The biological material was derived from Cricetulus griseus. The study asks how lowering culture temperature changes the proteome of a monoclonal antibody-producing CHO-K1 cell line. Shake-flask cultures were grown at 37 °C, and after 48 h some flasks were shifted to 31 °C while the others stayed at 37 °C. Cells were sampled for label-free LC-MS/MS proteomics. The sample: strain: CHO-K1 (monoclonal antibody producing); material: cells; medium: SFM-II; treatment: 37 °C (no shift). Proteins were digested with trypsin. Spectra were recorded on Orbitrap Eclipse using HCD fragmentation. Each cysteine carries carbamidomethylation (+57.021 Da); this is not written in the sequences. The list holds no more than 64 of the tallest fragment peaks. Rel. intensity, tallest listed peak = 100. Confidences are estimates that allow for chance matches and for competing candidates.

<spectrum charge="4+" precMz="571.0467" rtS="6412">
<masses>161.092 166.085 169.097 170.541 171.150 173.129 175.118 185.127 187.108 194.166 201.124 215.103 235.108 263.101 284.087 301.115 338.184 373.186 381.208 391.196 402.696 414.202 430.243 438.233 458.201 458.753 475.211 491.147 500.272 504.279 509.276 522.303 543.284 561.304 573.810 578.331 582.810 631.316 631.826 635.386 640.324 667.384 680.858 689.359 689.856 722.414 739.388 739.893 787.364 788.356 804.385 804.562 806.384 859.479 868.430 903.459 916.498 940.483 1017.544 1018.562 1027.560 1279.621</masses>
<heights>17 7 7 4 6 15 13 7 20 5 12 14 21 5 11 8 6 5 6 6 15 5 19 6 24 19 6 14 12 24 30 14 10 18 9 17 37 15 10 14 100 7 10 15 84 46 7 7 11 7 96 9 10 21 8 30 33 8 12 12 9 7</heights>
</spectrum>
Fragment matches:
  640.32 y11++
  804.39 b7+
  689.86 y12++
  722.41 y6+
  582.81 y10++
  916.50 y8+
  509.28 y9++
  903.46 b8+
  504.28 b4+
  859.48 y7+
  235.11 internal FD-CO
  187.11 internal DV-CO
  430.24 y7++
  458.75 y8++
  561.30 b5+
  689.36 b6+
  631.32 y11-H2O++
  173.13 internal SL-CO
  402.70 b7++
  522.30 y4+
  635.39 y5+
  215.10 internal DV
  175.12 y1+
  1017.54 y9+
  500.27 y9-H2O++
  201.12 internal SL
  787.36 b7-NH3+
  680.86 y12-H2O++
  573.81 y10-H2O++
  301.12 internal GQD
  739.89 y13++ M+1
  739.39 y13++
  185.13 internal LA
  338.18 y2+
  391.20 b3+
  263.10 internal FD
  373.19 b3-H2O+
First choice: KFDLGQDVVDFTGHSLALYR (0.99)
Modified residues: none
Theoretical neutral mass: 2280.1539 Da
Error: +1.7 ppm
Backbone bonds with an ion: 16 of 19
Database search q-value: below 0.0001
Measured neutral mass: 2280.158 Da